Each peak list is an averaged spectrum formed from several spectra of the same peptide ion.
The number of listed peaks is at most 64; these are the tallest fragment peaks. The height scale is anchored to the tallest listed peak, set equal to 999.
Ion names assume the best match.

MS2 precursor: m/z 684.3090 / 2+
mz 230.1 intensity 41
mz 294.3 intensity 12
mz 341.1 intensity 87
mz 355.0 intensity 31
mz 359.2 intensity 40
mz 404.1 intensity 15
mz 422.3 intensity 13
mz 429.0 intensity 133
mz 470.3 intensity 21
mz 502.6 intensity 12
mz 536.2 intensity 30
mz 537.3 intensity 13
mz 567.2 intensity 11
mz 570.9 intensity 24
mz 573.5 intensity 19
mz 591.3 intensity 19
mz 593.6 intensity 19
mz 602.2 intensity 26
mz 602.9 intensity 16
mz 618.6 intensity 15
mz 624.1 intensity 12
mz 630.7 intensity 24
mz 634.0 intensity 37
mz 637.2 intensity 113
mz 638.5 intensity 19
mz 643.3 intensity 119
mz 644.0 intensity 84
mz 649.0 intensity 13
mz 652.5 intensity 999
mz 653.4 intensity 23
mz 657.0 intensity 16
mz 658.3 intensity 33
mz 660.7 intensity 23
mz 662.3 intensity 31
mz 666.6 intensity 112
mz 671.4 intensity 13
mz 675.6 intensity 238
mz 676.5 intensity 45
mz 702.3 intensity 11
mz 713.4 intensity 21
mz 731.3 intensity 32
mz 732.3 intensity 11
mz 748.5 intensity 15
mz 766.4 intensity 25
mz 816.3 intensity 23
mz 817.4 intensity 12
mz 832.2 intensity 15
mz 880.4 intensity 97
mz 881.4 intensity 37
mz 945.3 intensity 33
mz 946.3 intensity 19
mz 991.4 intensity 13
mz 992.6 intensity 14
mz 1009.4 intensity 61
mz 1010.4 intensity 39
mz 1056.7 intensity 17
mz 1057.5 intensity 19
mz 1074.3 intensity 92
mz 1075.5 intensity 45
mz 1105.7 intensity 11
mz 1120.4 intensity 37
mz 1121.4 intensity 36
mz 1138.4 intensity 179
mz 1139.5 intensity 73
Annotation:
  230.1 b_2
  341.1 b_3-H2O
  359.2 b_3
  470.3 b_4-H2O
  536.2 y_4
  537.3 y_4 iso1
  602.2 b_5
  634.0 y_10++
  637.2 y_5
  675.6 parent-H2O++
  713.4 b_6-H2O
  731.3 b_6
  732.3 b_6 iso1
  766.4 y_6
  880.4 y_7
  881.4 y_7 iso1
  1009.4 y_8
  1010.4 y_8 iso1
  1074.3 b_9
  1075.5 b_9 iso1
  1120.4 y_9-H2O
  1138.4 y_9
  1139.5 y_9 iso1
Top hit: TKEENETNQM(ox)K
Probability correct: 99%
Modified residues: oxidation on M10 | Elemental formula: C53H90N16O24S | Order not shown by the fragments: N8-Q9, M10-K11

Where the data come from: The sample was taken from Schizosaccharomyces pombe. The method of fragmentation was CID. Fragments were measured at unit resolution, so match them within 0.5 m/z.